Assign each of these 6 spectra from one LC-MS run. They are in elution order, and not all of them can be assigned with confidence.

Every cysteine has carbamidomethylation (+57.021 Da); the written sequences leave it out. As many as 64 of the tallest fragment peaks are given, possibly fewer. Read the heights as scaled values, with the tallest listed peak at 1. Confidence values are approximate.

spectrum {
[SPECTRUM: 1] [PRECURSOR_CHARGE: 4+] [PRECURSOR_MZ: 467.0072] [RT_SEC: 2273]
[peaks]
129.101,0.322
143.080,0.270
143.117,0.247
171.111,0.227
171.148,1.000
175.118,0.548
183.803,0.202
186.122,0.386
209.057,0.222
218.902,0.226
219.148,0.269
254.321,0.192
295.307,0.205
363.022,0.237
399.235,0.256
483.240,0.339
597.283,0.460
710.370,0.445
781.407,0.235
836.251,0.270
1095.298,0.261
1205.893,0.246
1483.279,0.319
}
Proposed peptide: VVGKNPTFVAAALNGNHR 0.90
Molecular formula: C82H133N27O23
Theoretical neutral mass: 1864.0068 Da
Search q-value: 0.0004
Measured neutral mass: 1864.000 Da
Labelled peaks:
a2 171.15
y1 175.12
y5 597.28
y6 710.37
internal GK 186.12
y4 483.24
internal AA 143.08
internal VGKN 399.24
internal VA-CO 143.12
y7 781.41
internal VA 171.11

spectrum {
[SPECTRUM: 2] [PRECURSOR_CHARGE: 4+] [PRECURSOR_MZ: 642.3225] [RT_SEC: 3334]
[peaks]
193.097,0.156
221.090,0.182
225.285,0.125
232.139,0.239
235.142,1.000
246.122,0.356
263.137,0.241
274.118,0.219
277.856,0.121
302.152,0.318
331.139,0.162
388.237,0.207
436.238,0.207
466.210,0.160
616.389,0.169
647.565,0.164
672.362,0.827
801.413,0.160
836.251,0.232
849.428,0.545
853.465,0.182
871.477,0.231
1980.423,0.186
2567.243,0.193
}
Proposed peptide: YVSWGYLPHEDKYQKPTIEGR 0.60
Measured neutral mass: 2565.261 Da
Labelled peaks:
a2 235.14
y6 672.36
y14++ 849.43
internal SW-CO 246.12
b2 263.14
y2 232.14
internal SW 274.12
internal GY 221.09
internal SWG 331.14
internal GY-CO 193.10

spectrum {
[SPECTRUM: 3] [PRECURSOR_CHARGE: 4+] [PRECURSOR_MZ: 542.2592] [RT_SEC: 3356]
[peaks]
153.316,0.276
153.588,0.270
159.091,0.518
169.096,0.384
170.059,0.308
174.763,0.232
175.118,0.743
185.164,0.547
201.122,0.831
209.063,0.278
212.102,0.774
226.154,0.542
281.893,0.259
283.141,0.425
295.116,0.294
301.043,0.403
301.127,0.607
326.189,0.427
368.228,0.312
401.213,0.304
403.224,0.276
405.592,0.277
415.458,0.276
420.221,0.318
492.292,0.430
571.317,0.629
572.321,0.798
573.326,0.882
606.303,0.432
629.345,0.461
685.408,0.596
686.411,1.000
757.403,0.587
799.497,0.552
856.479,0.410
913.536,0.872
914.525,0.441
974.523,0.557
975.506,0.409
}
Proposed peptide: HYCQTYNPKPGTLWSWK 0.90
Molecular formula: C101H140N26O26S
Theoretical neutral mass: 2165.0153 Da
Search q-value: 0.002
Measured neutral mass: 2165.008 Da
Labelled peaks:
b2 301.13
y8 974.52
imm(W) 159.09
y4 606.30
y3 420.22
b4++ 295.12

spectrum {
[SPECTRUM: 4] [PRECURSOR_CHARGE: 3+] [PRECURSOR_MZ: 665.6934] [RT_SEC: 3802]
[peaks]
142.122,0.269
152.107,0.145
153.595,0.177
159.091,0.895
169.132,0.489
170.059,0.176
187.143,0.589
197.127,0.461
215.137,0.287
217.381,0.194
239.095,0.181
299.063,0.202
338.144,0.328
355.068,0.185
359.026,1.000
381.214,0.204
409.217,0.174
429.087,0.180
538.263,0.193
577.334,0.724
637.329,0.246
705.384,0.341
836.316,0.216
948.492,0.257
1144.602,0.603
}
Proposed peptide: ITTVAEHVPVGWGAPVYAK 0.90
Molecular formula: C94H143N23O25
Theoretical neutral mass: 1994.0625 Da
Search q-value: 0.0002
Measured neutral mass: 1994.058 Da
Labelled peaks:
imm(W) 159.09
y5 577.33
y11 1144.60
a2 187.14
b2-H2O 197.13
y7 705.38
internal AEH 338.14
b2 215.14
y9 948.49
y3 381.21

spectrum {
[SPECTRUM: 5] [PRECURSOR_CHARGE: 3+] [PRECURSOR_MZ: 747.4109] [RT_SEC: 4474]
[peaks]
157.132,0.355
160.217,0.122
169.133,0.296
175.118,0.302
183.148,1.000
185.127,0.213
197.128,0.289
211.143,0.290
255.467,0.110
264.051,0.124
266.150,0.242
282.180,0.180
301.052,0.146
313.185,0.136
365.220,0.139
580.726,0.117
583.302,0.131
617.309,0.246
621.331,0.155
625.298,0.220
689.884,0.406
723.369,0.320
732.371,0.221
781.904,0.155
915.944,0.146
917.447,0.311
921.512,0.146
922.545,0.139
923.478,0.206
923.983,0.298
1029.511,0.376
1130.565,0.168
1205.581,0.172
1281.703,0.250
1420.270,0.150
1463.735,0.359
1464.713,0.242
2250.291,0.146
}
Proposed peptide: AIPLPVSVPVHTPLMQQAADR 0.90
Molecular formula: C100H166N28O28S
Theoretical neutral mass: 2239.2147 Da
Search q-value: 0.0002
Measured neutral mass: 2239.211 Da
Labelled peaks:
y9 1029.51
y13 1463.74
a2 157.13
y13-H2O++ 723.37
y1 175.12
y17++ M+1 923.98
y13++ 732.37
b2 185.13
y17++ 923.48
b3 282.18
y10 1130.57
y14++ 781.90

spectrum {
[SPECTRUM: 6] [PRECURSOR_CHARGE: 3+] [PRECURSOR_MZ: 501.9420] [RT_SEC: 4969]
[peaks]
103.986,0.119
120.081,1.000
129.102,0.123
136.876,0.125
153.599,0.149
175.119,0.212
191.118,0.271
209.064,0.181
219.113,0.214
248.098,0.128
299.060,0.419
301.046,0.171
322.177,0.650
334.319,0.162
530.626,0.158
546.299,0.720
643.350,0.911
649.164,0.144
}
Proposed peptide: AFSTILDIPGSLNR 0.90
Molecular formula: C67H110N18O21
Theoretical neutral mass: 1502.8093 Da
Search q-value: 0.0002
Measured neutral mass: 1502.804 Da
Labelled peaks:
imm(F) 120.08
y6 643.35
y5 546.30
y6++ 322.18
a2 191.12
b2 219.11
y1 175.12

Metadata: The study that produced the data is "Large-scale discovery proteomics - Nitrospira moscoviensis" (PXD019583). The sample under study is from Nitrospira moscoviensis. Sample conditions: run type: fraction series; strain: M-1; genome: NZ_CP011801.1; material: cells; medium: NOB mineral salts medium with nitrite; setting: membrane bioreactor, steady state; extract: soluble protein fraction, high pH reversed-phase fractionated; fraction: high pH fraction 7. Protease: trypsin. What were the spectra measured on? Q Exactive.